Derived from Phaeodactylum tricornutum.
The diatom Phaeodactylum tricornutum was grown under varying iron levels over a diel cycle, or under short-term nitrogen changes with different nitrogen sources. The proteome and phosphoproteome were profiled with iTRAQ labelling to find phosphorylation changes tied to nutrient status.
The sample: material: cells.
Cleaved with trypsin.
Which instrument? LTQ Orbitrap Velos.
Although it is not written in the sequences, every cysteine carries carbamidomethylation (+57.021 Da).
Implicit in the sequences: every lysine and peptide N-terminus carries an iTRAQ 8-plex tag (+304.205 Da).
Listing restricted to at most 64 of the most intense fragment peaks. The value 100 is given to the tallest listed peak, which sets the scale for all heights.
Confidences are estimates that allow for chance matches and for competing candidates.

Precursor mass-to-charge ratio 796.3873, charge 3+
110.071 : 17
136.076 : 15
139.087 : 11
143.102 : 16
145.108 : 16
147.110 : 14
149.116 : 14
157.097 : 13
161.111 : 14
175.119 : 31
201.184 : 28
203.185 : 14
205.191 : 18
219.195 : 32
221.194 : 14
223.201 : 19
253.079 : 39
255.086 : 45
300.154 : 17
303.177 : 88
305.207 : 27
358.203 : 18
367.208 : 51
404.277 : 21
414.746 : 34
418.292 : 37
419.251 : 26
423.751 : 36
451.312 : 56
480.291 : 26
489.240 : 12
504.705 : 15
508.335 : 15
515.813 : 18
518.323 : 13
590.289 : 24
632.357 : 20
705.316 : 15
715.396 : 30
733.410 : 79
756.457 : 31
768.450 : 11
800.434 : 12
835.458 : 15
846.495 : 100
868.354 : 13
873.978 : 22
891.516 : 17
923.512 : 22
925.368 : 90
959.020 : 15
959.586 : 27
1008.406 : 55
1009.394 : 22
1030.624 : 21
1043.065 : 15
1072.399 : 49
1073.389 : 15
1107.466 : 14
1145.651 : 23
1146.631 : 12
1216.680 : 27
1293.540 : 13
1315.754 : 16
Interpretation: NVNTILADAVM(ox)GM(diox)DTADQR, 90%
Monoisotopic mass: 2386.1411 Da
Precursor error: -0.4 ppm
Cleavages seen: 17 of 18
Precursor neutral mass: 2386.140 Da
Residues the ladder does not order: A16-D17
Fragment matches: b5 (846.495), y8 (925.368), y2 (303.177), b4 (733.410), y9-CH4SO (1008.406), y9 (1072.399), y1 (175.119), b4-H2O (715.396), b6 (959.586), b9 (1216.680), b1 (419.251), y5 (590.289), b8 (1145.651), b7 (1030.624), b3 (632.357), int(LAD) (300.154), b10 (1315.754), y6 (705.316), y10-CH4SO (1107.466), b2 (518.323), y12-CH4SO (1293.540), y7 (868.354), y4 (489.240)